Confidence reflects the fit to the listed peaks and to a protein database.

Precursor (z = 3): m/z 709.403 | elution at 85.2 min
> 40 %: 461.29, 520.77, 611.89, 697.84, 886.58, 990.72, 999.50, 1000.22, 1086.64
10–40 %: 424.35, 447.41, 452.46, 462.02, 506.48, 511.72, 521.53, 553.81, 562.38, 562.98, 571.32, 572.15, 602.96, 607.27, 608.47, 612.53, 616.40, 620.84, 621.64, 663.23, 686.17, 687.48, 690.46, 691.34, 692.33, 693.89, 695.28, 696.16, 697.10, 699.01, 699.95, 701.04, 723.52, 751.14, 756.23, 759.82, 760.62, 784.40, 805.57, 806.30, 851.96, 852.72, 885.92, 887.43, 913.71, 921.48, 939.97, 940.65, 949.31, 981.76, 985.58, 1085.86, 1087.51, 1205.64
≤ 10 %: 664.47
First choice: K[Label:13C(6)]TASEVPAHLTVYDIAGLTK[Label:13C(6)], 75%
Marked peaks: 424.35 (y4) | 520.77 (b10++) | 571.32 (b11++) | 608.47 (y6) | 611.89 (b12-H2O++) | 620.84 (b12++) | 723.52 (y7) | 759.82 (b14++) | 851.96 (b16++) | 886.58 (y8) | 887.43 (y8 13C) | 985.58 (y9) | 1086.64 (y10) | 1087.51 (y10 13C)

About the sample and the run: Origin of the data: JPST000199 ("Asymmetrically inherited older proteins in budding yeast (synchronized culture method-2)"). The biological source of the sample is Saccharomyces cerevisiae. Experimental condition: run type: fraction series; material: mother cells; time: one synchronized cell cycle from virgin G1 cells; fraction: 15. The protease here was trypsin. Run on LTQ Orbitrap. Fragment tolerance: 0.5 m/z.